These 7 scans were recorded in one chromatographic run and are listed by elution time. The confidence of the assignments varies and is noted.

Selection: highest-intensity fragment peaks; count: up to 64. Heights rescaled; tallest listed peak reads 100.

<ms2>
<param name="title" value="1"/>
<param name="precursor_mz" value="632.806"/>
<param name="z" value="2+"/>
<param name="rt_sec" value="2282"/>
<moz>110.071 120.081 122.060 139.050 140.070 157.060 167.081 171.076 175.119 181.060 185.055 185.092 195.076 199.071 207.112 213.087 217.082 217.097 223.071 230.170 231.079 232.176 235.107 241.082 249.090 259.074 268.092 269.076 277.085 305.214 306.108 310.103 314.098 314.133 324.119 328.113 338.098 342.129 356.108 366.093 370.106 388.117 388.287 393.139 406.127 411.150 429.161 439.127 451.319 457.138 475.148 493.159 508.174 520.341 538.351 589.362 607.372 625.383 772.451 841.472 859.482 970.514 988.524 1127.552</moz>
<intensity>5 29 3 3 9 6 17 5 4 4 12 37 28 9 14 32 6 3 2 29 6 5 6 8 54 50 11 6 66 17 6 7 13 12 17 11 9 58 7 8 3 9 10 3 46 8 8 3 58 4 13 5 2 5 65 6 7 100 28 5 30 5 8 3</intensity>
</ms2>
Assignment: M[+15.9949]EESFSSK[+304.2071]
Assignment confidence: almost certain, 99%
Monoisotopic mass: 1263.5978 Da
What each peak is: imm F (120.081), internal-ES-H2O (199.071), internal-SF-CO (207.112), b2-CH4SO (213.087), internal-ES (217.082), internal-SF-H2O (217.097), internal-SF (235.107), a2 (249.090), b2-H2O (259.074), b2 (277.085), cleaved tag (305.214), b3-CH4SO (342.129), b3-H2O (388.117), b3 (406.127), b4-CH4SO (429.161), y1 (451.319), b4-H2O (475.148), b4 (493.159), y2-H2O (520.341), y2 (538.351), y3-H2O (607.372), y3 (625.383), y4 (772.451), y5-H2O (841.472), y5 (859.482), y6-H2O (970.514), y6 (988.524)

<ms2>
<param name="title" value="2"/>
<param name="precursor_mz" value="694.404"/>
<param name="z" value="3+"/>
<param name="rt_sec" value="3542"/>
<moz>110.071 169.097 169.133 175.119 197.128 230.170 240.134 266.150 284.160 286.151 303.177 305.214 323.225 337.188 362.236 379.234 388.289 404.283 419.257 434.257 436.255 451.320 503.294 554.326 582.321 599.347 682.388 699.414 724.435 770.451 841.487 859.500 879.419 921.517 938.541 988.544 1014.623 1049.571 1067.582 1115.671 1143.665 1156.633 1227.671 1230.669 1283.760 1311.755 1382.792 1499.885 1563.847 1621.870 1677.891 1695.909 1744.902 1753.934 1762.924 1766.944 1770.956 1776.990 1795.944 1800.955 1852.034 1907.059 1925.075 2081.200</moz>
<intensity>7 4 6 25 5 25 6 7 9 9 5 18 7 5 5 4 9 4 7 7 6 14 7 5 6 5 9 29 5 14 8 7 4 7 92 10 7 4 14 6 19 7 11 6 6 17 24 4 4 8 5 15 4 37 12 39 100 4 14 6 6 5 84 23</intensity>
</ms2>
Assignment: no confident match

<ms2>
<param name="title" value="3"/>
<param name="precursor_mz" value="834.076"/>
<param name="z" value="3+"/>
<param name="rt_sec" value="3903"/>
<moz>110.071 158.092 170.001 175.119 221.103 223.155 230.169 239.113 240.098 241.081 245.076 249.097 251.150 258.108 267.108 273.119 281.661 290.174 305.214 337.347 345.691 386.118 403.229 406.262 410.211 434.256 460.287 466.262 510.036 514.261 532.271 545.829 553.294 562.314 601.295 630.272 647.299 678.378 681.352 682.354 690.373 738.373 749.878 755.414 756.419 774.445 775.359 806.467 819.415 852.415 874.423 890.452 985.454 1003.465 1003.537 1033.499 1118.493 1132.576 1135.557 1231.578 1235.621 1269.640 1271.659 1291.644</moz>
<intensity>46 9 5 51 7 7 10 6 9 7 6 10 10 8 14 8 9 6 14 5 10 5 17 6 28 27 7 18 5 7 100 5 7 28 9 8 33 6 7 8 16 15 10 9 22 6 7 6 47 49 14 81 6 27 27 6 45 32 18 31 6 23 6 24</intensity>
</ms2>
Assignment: [+304.2071]-EQQEAIEHIDEVQN[+0.9840]EIDR
Assignment confidence: almost certain, 99%
Monoisotopic mass: 2499.2050 Da
What each peak is: imm H (110.071), y1-NH3 (158.092), y1 (175.119), internal-HI-CO (223.155), internal-EH-CO (239.113), internal-QE-H2O (240.098), internal-DE (245.076), internal-EH-H2O (249.097), internal-HI (251.150), internal-QE (258.108), internal-EH (267.108), y2-NH3 (273.119), cleaved tag (305.214), y3 (403.229), a1 (406.262), b1 (434.256), y4-H2O (514.261), y4 (532.271), b2 (562.314), y5-NH3 (630.272), y5 (647.299), b3 (690.373), y6 (775.359), b4 (819.415), y7 (874.423), b5 (890.452), y8-H2O (985.454), y8 (1003.465), b6 (1003.537), y9 (1118.493), b7 (1132.576), y10 (1231.578), b8 (1269.640)

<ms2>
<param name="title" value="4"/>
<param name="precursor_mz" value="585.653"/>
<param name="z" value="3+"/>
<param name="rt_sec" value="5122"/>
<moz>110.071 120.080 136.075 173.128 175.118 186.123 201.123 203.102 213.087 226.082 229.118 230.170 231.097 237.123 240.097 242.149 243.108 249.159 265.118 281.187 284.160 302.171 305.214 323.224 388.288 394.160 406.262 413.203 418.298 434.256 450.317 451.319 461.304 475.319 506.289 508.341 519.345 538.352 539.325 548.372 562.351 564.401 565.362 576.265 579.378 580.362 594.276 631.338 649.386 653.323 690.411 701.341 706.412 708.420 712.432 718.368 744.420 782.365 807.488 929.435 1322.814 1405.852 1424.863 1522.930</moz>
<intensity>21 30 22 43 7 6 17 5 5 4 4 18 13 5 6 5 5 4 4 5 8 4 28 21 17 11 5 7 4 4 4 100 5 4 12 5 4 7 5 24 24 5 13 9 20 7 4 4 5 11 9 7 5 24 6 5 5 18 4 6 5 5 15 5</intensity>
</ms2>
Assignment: [+304.2071]-SNM[+15.9949]EFLFNK[+304.2071] via the M+1 peak
Assignment confidence: almost certain, 99%
Monoisotopic mass: 1752.9366 Da
What each peak is: imm F (120.080), cleaved tag (305.214), y1 (451.319), b2 (506.289), y2 (565.362), b3 (653.323), y3 (712.432), b4-CH4SO (718.368), b4 (782.365), b5 (929.435)

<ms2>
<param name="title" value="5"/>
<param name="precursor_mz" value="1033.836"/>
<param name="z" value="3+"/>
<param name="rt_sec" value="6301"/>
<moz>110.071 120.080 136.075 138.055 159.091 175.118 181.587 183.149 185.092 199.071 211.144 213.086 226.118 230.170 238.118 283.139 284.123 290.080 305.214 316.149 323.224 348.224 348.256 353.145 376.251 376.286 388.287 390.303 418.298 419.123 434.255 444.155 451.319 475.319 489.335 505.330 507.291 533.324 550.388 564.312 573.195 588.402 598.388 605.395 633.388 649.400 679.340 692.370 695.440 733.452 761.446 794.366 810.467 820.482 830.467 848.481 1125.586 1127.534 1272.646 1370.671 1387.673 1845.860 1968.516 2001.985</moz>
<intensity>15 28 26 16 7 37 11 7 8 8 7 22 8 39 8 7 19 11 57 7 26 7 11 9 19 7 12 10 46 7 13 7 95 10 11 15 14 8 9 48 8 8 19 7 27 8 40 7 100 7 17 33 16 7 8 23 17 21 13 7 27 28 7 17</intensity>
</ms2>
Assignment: [+304.2071]-LSQQSYNFDPDAC[+57.0215]EESLDPFK[+304.2071] via the M+1 peak
Assignment confidence: almost certain, 99%
Monoisotopic mass: 3097.4836 Da
What each peak is: imm F (120.080), imm Y (136.075), internal-DP-CO (185.092), internal-DP (213.086), internal-PDA (284.123), internal-C[+57.0215]E (290.080), cleaved tag (305.214), internal-SLD (316.149), y3^2 (348.224), a1 (390.303), b1 (418.298), internal-C[+57.0215]EE (419.123), internal-PDAC[+57.0215] (444.155), y1 (451.319), b2 (505.330), internal-PDAC[+57.0215]E (573.195), y2 (598.388), a3 (605.395), b3 (633.388), y3 (695.440), a4 (733.452), b4 (761.446), y4 (810.467), a5 (820.482), b5-H2O (830.467), b5 (848.481), b7 (1125.586), b8 (1272.646), b9 (1387.673)

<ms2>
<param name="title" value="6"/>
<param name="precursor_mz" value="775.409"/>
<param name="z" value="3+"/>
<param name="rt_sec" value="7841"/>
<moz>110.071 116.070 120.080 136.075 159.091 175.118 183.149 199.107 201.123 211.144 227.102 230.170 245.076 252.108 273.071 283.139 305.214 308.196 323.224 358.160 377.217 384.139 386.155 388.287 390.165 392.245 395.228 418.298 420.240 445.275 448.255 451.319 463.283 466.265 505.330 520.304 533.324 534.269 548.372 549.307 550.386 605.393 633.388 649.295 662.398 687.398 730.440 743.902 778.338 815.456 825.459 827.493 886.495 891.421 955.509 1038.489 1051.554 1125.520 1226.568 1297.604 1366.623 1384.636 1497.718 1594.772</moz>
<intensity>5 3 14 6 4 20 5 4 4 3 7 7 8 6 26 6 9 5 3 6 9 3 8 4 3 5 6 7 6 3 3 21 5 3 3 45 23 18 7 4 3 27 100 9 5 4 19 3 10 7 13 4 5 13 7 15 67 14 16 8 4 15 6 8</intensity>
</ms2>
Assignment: [+304.2071]-SAGLPPLSATSFLEDLMDR
Assignment confidence: almost certain, 99%
Monoisotopic mass: 2323.2054 Da
Specificity: one end was not made by the enzyme
What each peak is: imm F (120.080), y1 (175.118), internal-LP-CO (183.149), internal-LS (201.123), internal-LP (211.144), internal-ED (245.076), cleaved tag (305.214), internal-LPP (308.196), internal-LED (358.160), b1 (392.245), internal-PPLS (395.228), b2-H2O (445.275), b2 (463.283), internal-PPLSA (466.265), b3 (520.304), y4 (534.269), a4 (605.393), b4 (633.388), y5 (649.295), b5 (730.440), y6 (778.338), b6 (827.493), y7 (891.421), y8 (1038.489), y9 (1125.520), y10 (1226.568), y11 (1297.604), y12-H2O (1366.623), y12 (1384.636), y13 (1497.718), y14 (1594.772)

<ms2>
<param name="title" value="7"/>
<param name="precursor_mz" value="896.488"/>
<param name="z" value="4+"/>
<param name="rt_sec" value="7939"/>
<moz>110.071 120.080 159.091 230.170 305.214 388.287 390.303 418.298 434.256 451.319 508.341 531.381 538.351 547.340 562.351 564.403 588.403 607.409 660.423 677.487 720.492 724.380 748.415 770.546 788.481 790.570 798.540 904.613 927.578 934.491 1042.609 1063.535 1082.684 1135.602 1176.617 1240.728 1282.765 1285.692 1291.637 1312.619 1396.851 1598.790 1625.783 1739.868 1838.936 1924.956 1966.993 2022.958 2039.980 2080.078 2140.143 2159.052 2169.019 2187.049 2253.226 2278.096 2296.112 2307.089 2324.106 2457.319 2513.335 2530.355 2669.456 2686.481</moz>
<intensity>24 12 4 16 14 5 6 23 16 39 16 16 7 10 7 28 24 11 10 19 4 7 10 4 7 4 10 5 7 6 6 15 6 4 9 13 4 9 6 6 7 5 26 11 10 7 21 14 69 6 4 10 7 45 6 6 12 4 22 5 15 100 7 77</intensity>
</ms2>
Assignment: [+304.2071]-IIGPLEDNELFNQDDFHLLENIILK[+304.2071] and a sodium ion in place of a proton (+21.982 Da), position not fixed by the fragments
Assignment confidence: highly likely, 90%
What each peak is: imm H (110.071), imm F (120.080), cleaved tag (305.214), a1 (390.303), b1 (418.298), y1 (451.319), b2 (531.381), y2 (564.403), b3 (588.403), y3 (677.487), a5 (770.546), y4 (790.570), b5 (798.540), y5 (904.613), b6 (927.578), b7 (1042.609), b14 (1924.956), b15-NH3 (2022.958), b15 (2039.980), a16 (2159.052), b16 (2187.049), a17 (2296.112), b17-NH3 (2307.089), b17 (2324.106)

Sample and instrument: Organism of origin: Mus musculus. The study asks whether the phosphatases Phlpp1 and Phlpp2 regulate endochondral ossification and how their loss changes chondrocyte signaling. Chondrocytes from wild type, Phlpp1-/-, Phlpp2-/- and Phlpp1/2 double knockout mice were profiled by TMTpro-multiplexed total and phospho-proteomics, alongside transcriptomics. Recorded for this sample: material: chondrocytes; extract: total protein (unenriched); fraction: 09. Protease used: trypsin. The mass spectrometer was Orbitrap Fusion Lumos.